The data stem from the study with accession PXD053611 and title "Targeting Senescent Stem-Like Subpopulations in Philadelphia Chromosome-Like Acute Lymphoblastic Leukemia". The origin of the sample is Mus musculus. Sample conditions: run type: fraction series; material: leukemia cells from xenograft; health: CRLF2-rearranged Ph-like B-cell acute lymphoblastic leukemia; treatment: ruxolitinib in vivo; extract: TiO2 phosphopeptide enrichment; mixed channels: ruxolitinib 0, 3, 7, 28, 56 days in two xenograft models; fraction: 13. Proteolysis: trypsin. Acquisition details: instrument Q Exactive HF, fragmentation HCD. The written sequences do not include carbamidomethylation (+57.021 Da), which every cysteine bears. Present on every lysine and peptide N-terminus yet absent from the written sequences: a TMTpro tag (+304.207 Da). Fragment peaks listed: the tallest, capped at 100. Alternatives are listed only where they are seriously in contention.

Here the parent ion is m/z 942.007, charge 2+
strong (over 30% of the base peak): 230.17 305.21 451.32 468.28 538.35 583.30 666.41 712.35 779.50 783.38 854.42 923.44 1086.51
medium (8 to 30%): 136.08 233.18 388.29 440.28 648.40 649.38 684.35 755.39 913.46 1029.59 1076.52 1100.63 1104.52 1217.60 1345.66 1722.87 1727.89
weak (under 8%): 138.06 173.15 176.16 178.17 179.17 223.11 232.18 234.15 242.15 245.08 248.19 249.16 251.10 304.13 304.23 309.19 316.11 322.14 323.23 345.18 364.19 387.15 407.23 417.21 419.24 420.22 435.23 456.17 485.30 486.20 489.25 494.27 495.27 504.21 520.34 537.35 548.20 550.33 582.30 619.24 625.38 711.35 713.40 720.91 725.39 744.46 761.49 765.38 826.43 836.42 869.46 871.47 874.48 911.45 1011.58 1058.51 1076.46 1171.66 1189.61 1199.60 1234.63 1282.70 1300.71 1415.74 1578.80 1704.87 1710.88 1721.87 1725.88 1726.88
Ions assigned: 451.32 y1, 538.35 y2, 666.41 y3, 779.50 y4, 1029.59 y6, 1100.63 y7, 1171.66 y8, 1300.71 y9, 1415.74 y10, 468.28 b1, 583.30 b2, 712.35 b3, 783.38 b4, 854.42 b5, 1104.52 b7, 1217.60 b8, 1345.66 b9, 520.34 y2-H2O, 648.40 y3-H2O, 649.38 y3-NH3, 761.49 y4-H2O, 1011.58 y6-H2O, 1282.70 y9-H2O, 765.38 b4-H2O, 836.42 b5-H2O, 923.44 b6-H2O, 1086.51 b7-H2O, 1199.60 b8-H2O, 440.28 a1, 684.35 a3, 755.39 a4, 826.43 a5, 1076.52 a7, 1189.61 a8, 223.11 int. SY-CO, 242.15 int. IQ, 245.08 int. DE, 251.10 int. SY, 304.13 int. ASY-H2O, 316.11 int. DEA, 322.14 int. ASY, 364.19 int. SYI, 387.15 int. DEAA, 435.23 int. ASYI, 136.08 immonium Y, 305.21 whole tag
Interpretation: YDEAASYIQSK
Probability: 99%
Mods: only the fixed ones
Molecular formula: C72[13C]14H133N15[15N]4O27
Calculated monoisotopic mass: 1881.9969 Da
Explained intensity: 80%
Cleavages seen: 9 of 10
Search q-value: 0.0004
Species: Mus musculus
Neutral mass: 1881.999 Da
Order not fixed by the main ion series: S6-Y7